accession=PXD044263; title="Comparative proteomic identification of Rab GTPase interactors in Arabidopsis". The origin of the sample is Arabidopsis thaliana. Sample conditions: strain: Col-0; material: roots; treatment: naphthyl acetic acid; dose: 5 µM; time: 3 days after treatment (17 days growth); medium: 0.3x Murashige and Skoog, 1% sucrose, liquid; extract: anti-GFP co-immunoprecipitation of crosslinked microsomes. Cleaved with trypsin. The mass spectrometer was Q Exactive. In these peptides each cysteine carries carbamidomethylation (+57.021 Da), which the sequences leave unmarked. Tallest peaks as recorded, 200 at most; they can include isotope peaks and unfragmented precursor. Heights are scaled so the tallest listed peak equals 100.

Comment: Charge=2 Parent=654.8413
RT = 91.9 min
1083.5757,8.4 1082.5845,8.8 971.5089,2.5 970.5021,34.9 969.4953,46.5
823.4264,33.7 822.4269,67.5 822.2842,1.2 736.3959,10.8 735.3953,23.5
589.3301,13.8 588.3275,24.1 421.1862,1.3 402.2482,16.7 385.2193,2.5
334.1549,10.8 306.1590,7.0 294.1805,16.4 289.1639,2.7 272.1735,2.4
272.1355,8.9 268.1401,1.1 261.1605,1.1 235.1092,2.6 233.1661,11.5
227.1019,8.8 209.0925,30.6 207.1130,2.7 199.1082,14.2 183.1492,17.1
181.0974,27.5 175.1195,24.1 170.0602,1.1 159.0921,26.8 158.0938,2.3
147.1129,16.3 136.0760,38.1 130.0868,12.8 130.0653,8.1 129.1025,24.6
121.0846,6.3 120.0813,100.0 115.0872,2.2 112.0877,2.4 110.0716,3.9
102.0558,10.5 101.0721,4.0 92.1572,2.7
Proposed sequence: EPIFSFWLNR [0.99]
Mass error: +1.4 ppm
Explained peaks: 102.0558 a1 | 112.0877 imm. R-NH3 | 120.0813 imm. F | 121.0846 imm. F isotope | 158.0938 y1-NH3 | 159.0921 imm. W | 175.1195 y1 | 199.1082 a2 | 207.1130 int(FS-CO) | 209.0925 b2-H2O | 227.1019 b2 | 233.1661 int(IF-CO) | 235.1092 int(FS) | 261.1605 int(IF) | 272.1355 y2-NH3 | 289.1639 y2 | 306.1590 int(FW-CO) | 334.1549 int(FW) | 385.2193 y3-NH3 | 402.2482 y3 | 421.1862 int(SFW) | 588.3275 y4 | 589.3301 y4 isotope | 735.3953 y5 | 736.3959 y5 isotope | 822.4269 y6 | 823.4264 y6 isotope | 969.4953 y7 | 970.5021 y7 isotope | 971.5089 y7 2nd isotope | 1082.5845 y8